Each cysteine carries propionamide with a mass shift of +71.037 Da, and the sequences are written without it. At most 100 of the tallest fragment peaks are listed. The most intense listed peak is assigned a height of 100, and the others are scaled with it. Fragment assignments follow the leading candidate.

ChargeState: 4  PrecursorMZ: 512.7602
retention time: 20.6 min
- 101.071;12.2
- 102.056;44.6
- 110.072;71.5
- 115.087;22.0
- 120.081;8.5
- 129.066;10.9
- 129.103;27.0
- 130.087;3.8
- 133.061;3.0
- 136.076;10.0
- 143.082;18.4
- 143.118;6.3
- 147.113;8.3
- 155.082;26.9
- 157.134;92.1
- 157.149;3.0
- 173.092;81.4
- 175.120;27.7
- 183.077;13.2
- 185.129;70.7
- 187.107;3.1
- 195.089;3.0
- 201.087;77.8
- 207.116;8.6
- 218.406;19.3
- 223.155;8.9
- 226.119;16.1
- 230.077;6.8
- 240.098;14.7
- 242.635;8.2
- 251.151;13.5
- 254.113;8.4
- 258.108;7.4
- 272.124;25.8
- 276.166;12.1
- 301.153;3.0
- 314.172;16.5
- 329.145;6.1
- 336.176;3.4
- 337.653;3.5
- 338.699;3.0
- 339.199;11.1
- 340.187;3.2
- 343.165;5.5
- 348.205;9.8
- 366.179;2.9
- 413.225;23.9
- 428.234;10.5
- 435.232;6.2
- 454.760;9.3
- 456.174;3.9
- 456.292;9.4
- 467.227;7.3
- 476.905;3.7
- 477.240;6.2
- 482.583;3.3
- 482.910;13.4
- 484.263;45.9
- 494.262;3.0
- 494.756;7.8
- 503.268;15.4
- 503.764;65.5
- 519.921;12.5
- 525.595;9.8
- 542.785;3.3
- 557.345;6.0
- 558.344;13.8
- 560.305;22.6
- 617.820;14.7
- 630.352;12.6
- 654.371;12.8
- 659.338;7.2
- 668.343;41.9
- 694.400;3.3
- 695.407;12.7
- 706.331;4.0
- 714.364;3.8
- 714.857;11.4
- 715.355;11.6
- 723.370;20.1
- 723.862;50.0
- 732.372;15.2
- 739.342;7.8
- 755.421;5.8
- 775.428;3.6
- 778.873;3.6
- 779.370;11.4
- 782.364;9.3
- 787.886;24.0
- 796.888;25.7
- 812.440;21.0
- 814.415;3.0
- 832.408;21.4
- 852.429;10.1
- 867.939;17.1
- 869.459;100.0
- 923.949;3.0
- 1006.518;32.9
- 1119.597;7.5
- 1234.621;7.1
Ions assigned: 175.12 y1 +R, 276.17 y2 +T, 413.23 y3 +H, 207.12 y3 2+, 484.26 y4 +A, 242.64 y4 2+, 654.37 y6 +GI, 755.42 y7 +T, 812.44 y8 +G, 869.46 y9 +G, 435.23 y9 2+, 1006.52 y10 +H, 503.76 y10 2+, 336.18 y10 3+, 1119.60 y11 +L, 560.31 y11 2+, 1234.62 y12 +D, 617.82 y12 2+, 668.34 y13 2+ +T, 732.37 y14 2+ +Q, 796.89 y15 2+ +E, 832.41 y16 2+ +A, 867.94 y17 2+ +A, 185.13 b2 +LA, 314.17 b3 +E, 852.43 y9-NH3, 494.76 y10-H2O 2+, 659.34 y13-H2O 2+, 723.37 y14-H2O 2+, 723.86 y14-NH3 2+, 787.89 y15-H2O 2+, 923.95 y18-NH3 2+, 157.13 a2, 115.09 int(AA-CO), 143.08 int(AA), 173.09 int(AE-CO), 183.08 int(AE-H2O), 195.09 int(HG), 201.09 int(AE), 223.16 int(LH-CO), 240.10 int(EQ-H2O), 251.15 int(LH), 254.11 int(AEA-H2O), 258.11 int(EQ), 272.12 int(AEA), 329.15 int(AEQ), 366.18 int(DLH), 467.23 int(TDLH), 101.07 immonium Q, 102.06 immonium E, 110.07 immonium H
Peptide candidates:
* LAEAAEQTDLHGGTGIAHTR 99%
Modifications: none | Molecular formula: C85H138N28O31 | Precursor mass error: +1.7 ppm | Bond coverage: 17 of 19 | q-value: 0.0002 | Residues whose order the peaks leave open: L1-A2, G15-I16

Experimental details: Peptides were generated by digestion with trypsin. MS used: Q Exactive.